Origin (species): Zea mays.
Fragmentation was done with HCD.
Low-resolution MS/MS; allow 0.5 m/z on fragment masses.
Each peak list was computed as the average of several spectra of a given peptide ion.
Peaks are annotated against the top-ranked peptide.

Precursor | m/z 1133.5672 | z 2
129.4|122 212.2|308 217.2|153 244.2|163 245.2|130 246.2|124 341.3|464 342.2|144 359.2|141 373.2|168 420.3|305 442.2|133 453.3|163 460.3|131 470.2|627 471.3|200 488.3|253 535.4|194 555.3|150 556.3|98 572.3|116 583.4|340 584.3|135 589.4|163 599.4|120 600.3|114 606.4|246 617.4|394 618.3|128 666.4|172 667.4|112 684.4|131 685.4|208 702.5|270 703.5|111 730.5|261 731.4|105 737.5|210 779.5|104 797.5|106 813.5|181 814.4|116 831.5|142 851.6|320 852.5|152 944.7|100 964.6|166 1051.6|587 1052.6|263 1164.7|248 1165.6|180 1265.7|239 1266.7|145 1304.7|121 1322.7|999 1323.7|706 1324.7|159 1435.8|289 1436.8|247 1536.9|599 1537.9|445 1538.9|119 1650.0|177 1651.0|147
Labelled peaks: 217.2 a2, 245.2 b2, 341.3 b3-18, 359.2 b3, 420.3 y4, 460.3 a4, 470.2 b4-18, 488.3 b4, 535.4 y5, 589.4 a5 or y6-17, 599.4 b5-18, 606.4 y6, 617.4 b5, 618.3 b5 M+1, 702.5 a6, 730.5 b6, 731.4 b6 M+1, 737.5 y7, 813.5 b7-18, 831.5 b7, 851.6 y8, 852.5 y8 M+1, 944.7 b8, 964.6 y9, 1051.6 y10, 1052.6 y10 M+1, 1164.7 y11, 1165.6 y11 M+1, 1265.7 y12, 1266.7 y12 M+1, 1322.7 y13, 1323.7 y13 M+1, 1435.8 y14, 1436.8 y14 M+1, 1536.9 y15, 1537.9 y15 M+1, 1650.0 y16, 1651.0 y16 M+1
Leading candidate: FPNEEITLGTISLNMADSSVK
Confidence: 99%
Modifications: none
Elemental formula: C98H160N24O35S
Explained intensity: 73%
Bond coverage: 16 of 20
Residues the ladder does not order: F1-P2, S18-K21